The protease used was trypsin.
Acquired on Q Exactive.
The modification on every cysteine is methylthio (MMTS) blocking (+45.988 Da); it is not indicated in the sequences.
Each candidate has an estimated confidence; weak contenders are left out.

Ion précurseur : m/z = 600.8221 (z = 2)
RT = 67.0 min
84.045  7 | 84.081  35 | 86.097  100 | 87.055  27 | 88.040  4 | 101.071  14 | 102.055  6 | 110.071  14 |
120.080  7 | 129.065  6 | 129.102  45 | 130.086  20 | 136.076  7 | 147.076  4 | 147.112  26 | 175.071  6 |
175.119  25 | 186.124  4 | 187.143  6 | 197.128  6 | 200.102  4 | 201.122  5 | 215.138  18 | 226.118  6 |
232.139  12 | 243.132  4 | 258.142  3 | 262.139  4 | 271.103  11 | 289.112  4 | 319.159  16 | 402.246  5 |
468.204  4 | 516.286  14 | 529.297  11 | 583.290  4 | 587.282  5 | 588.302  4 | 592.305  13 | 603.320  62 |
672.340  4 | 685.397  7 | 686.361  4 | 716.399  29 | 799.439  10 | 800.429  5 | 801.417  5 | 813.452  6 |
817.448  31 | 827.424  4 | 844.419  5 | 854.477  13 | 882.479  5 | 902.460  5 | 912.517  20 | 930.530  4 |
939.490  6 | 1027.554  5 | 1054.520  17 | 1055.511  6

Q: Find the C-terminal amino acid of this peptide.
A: K, that is, lysine.

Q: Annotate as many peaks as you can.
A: y1 +K at 147.11 | y2 +D at 262.14 | y3 +G at 319.16 | y5 +PI at 529.30 | y6 +R at 685.40 | y7 +Q at 813.45 | b5 at 672.34 | b7 +PI at 882.48 | b8 +G at 939.49 | b9 +D at 1054.52 | y1-H2O at 129.10 | y1-NH3 at 130.09 | a1 at 84.05 | precursor-NH3^2 at 592.31 | immonium K-NH3 at 84.08 | immonium L/I at 86.10 | immonium D at 88.04 | immonium Q at 101.07 | immonium Y at 136.08

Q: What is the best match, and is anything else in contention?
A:
  [-17.0265]-QYIQRPIGDK, 99%

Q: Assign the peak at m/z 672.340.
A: The peak at m/z 672.340 belongs to b5, i.e. the first 5 residues (QYIQR), charge 1+.

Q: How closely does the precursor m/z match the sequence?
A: Calculation gives m/z 600.8222, hence an error of -0.2 ppm.

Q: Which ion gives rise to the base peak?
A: The peak at m/z 86.097 is assigned to immonium L/I, which represents the immonium ion of leucine or isoleucine.